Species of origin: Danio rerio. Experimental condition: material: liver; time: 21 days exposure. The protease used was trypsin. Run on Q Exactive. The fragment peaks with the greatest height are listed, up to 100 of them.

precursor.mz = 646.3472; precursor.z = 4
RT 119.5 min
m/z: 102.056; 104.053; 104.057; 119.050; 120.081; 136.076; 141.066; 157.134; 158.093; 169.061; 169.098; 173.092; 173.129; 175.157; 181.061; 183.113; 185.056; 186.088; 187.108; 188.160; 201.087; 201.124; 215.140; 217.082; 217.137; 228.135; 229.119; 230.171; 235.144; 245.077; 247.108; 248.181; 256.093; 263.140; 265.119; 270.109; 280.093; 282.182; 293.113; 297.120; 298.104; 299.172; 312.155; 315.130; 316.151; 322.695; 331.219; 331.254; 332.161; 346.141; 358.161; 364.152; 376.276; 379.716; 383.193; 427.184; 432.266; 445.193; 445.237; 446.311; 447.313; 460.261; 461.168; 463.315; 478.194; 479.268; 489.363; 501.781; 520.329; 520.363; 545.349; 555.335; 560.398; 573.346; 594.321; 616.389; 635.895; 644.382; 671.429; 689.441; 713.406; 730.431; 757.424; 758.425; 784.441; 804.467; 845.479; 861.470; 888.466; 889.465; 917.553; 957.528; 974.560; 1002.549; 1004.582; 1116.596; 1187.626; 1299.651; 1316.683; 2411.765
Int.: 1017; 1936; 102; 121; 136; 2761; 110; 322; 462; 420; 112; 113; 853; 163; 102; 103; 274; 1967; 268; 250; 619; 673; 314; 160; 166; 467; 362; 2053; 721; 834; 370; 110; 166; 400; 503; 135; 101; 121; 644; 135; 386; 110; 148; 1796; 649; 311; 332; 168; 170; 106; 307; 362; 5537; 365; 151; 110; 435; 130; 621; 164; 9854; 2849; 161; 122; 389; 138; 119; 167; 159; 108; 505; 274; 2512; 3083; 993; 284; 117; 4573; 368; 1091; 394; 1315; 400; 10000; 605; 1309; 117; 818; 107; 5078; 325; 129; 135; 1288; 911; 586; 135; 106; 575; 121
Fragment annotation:
* 376.276 = y(1) +K[+229.1629]
* 447.313 = y(2) +A
* 560.398 = y(3) +L
* 689.441 = y(4) +E
* 804.467 = y(5) +D
* 917.553 = y(6) +L
* 1004.582 = y(7) +S
* 331.219 = b(1) +[+229.1629]-T
* 460.261 = b(2) +E
* 573.346 = b(3) +L
* 644.382 = b(4) +A
* 758.425 = b(5) +N
* 889.465 = b(6) +M
* 1002.549 = b(7) +I
* 1116.596 = b(8) +N
* 1187.626 = b(9) +A
* 1316.683 = b(10) +E
* 671.429 = y(4)-H2O
* 555.335 = b(3)-H2O
* 1299.651 = b(10)-NH3
* 432.266 = a(2)
* 545.349 = a(3)
* 616.389 = a(4)
* 730.431 = a(5)
* 974.560 = a(7)
* 861.470 = parent³⁺
* 158.093 = int AN-CO
* 169.098 = int VS-H2O
* 173.092 = int AE-CO
* 173.129 = int SL-CO
* 183.113 = int SL-H2O
* 186.088 = int AN
* 187.108 = int VS
* 201.087 = int AE
* 201.124 = int SL
* 217.082 = int DE-CO
* 228.135 = int IN
* 229.119 = int LD
* 235.144 = int YV-CO
* 245.077 = int DE
* 263.140 = int YV
* 265.119 = int EY-CO
* 293.113 = int EY
* 297.120 = int NAE-H2O
* 299.172 = int LAN
* 315.130 = int NAE
* 316.151 = int SLD
* 346.141 = int AEY-H2O
* 358.161 = int LDE
* 364.152 = int AEY
* 445.193 = int SLDE
* 478.194 = int NAEY
* 102.056 = imm(E)
* 104.053 = imm(M)
* 136.076 = imm(Y)
* 230.171 = cleaved tag
Proposed peptide: [+229.1629]-TELANMINAEYVSLDELAK[+229.1629]
Conf.: almost certain, 99%
PTMs: a TMT 6/10/11-plex tag on the N-terminus and a TMT 6/10/11-plex tag on K19
Elemental formula: C108[13C]8H190N24[15N]2O37S
Explained intensity: 88%
Cleavages seen: 17 of 18
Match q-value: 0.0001
Organism: Danio rerio